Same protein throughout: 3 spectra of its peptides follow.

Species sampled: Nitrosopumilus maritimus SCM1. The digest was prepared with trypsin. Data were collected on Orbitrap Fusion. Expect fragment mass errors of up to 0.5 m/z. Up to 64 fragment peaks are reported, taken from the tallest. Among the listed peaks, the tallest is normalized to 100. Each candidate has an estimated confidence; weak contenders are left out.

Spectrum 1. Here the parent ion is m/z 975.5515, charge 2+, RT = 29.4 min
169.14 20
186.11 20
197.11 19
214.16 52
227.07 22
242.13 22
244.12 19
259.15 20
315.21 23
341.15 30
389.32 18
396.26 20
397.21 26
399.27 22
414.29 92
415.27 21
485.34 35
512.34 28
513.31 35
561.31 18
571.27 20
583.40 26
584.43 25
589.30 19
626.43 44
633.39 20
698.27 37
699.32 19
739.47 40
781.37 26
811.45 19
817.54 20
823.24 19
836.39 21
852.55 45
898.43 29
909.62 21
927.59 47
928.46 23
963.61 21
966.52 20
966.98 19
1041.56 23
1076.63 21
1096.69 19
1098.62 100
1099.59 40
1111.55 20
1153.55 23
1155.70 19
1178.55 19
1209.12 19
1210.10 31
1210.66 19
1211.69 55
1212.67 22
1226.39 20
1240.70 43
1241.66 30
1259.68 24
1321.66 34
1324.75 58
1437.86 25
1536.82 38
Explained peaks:
- 485.34: y5
- 927.59: y9
- 1041.56: y10 +N
- 1098.62: y11 +G
- 1211.69: y12 +L
- 1324.75: y13 +L
- 1437.86: y14 +I
- 513.31: b5
- 626.43: b6 +I
- 739.47: b7 +L
- 852.55: b8 +L
- 909.62: b9 +G
- 817.54: b16^2+
- 186.11: y2-H2O
- 397.21: b4-NH3
- 396.26: b4-H2O or y4-H2O
- 414.29: y4 or b4
- 512.34: b10^2+ or y10-H2O^2+
- 1536.82: y15 or b15
- 966.52: p-H2O^2+
- 928.46: y9 M+1
- 1099.59: y11 M+1
- 1212.67: y12 M+1
What it could be:
1. KVGEVILLGNPEESAPLGK: 99%

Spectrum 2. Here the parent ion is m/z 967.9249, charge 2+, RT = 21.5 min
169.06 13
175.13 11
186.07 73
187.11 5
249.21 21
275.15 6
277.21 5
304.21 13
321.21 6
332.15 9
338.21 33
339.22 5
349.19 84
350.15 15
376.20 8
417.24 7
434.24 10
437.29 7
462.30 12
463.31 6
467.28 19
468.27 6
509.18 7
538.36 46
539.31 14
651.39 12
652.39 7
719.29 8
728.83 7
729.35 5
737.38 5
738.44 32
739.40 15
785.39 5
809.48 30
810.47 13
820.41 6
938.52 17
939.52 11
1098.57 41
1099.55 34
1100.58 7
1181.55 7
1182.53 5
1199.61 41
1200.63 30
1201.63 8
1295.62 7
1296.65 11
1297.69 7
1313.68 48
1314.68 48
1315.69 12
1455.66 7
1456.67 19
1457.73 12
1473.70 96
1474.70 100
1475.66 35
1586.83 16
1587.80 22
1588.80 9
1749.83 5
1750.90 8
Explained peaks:
- 175.13: y1 +R
- 338.21: y2 +Y
- 467.28: y3 +E
- 538.36: y4 +A
- 651.39: y5 +I
- 738.44: y6 +S
- 809.48: y7 +A
- 938.52: y8 +E
- 1098.57: y9 +C[Carbamidomethyl]
- 1199.61: y10 +T
- 1313.68: y11 +N
- 1473.70: y12 +C[Carbamidomethyl]
- 737.38: y12^2+
- 1586.83: y13 +I
- 1749.83: y14 +Y
- 186.07: b2 +GQ
- 349.19: b3 +Y
- 462.30: b4 +I
- 1181.55: y10-H2O
- 1295.62: y11-H2O
- 1296.65: y11-NH3
- 1455.66: y12-H2O
- 1456.67: y12-NH3
- 169.06: b2-NH3
- 332.15: b3-NH3
- 719.29: b6-NH3
- 820.41: b7-NH3
- 434.24: a4
- 350.15: b3 M+1
- 468.27: y3 M+1
- 539.31: y4 M+1
- 739.40: y6 M+1
- 810.47: y7 M+1
- 1099.55: y9 M+1
- 1200.63: y10 M+1
- 1297.69: y11-NH3 M+1
- 1314.68: y11 M+1
- 1457.73: y12-NH3 M+1
- 1474.70: y12 M+1
What it could be:
1. GQYIC[Carbamidomethyl]NTC[Carbamidomethyl]EASIAEYR: 99%

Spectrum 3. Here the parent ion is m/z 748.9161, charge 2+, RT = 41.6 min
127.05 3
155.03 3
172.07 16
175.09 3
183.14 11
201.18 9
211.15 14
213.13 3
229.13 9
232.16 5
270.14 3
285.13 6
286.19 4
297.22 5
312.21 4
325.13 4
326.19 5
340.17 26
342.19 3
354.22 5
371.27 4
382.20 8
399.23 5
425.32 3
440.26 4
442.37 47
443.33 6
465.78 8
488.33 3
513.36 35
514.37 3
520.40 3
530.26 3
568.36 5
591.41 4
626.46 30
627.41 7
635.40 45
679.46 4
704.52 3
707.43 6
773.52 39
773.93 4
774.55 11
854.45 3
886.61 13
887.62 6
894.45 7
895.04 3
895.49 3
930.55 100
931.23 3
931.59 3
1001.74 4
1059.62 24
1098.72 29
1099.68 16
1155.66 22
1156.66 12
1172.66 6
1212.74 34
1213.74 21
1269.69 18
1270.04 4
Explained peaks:
- 175.09: y1 +R
- 232.16: y2 +G
- 442.37: y4 +PI
- 513.36: y5 +A
- 626.46: y6 +L
- 773.52: y7 +F
- 886.61: y8 +L
- 1001.74: y9 +D
- 1098.72: y10 +P
- 1155.66: y11 +G
- 1212.74: y12 +G
- 172.07: b2 +GN
- 285.13: b3 +L
- 342.19: b4 +G
- 399.23: b5 +G
- 425.32: y4-NH3
- 155.03: b2-NH3
- 325.13: b4-NH3
- 382.20: b5-NH3
- 707.43: b8-NH3
- 854.45: b9-NH3
- 371.27: a5
- 443.33: y4 M+1
- 514.37: y5 M+1
- 627.41: y6 M+1
- 887.62: y8 M+1
- 1099.68: y10 M+1
- 1156.66: y11 M+1
- 1213.74: y12 M+1
What it could be:
1. GNLGGPDLFLAPIGR: 99%

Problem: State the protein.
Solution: Zinc-ribbon domain-containing protein (Nmar_0209, A9A2X7).

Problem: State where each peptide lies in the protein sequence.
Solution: GNLGGPDLFLAPIGR (29-43), GQYICNTCEASIAEYR (86-101), KVGEVILLGNPEESAPLGK (215-233).

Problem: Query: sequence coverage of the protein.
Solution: The protein has 256 residues and they cover 50 of them (20%).